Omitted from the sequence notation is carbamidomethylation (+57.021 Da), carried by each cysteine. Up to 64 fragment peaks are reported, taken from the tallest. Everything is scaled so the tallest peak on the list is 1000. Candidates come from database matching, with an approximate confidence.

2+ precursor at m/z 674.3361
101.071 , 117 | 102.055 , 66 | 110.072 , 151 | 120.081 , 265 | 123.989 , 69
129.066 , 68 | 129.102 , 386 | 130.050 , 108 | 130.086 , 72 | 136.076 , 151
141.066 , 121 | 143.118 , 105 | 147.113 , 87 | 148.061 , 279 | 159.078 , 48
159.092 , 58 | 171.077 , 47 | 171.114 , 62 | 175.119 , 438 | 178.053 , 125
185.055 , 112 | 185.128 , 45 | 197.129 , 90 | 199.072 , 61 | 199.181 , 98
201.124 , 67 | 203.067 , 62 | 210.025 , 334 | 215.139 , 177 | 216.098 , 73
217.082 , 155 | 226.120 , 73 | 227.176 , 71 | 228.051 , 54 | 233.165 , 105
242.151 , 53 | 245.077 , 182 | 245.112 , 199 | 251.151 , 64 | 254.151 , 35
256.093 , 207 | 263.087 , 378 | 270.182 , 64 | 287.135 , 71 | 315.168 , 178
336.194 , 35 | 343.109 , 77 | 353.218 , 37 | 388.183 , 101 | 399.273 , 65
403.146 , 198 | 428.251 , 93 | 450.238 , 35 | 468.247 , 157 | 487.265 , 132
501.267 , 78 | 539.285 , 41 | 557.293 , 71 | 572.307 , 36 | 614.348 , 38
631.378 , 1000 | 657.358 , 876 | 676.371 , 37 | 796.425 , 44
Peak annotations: 148.061 y1 +E, 263.087 y2 +D, 557.293 b5, 130.050 y1-H2O, 245.077 y2-H2O, 403.146 y4-H2O, 353.218 b3-H2O, 468.247 b4-H2O, 539.285 b5-H2O, 796.425 b8-H2O, 102.055 a1, 215.139 a2
Call: EIKDAISGIGTDE
Probability: 80%
Precursor neutral mass: 1346.658 Da

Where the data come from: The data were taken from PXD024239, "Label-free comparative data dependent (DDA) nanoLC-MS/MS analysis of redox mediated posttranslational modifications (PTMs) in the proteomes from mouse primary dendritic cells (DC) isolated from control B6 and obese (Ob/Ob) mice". Origin (species): Mus musculus. Enzyme: trypsin. Measured on Q Exactive HF.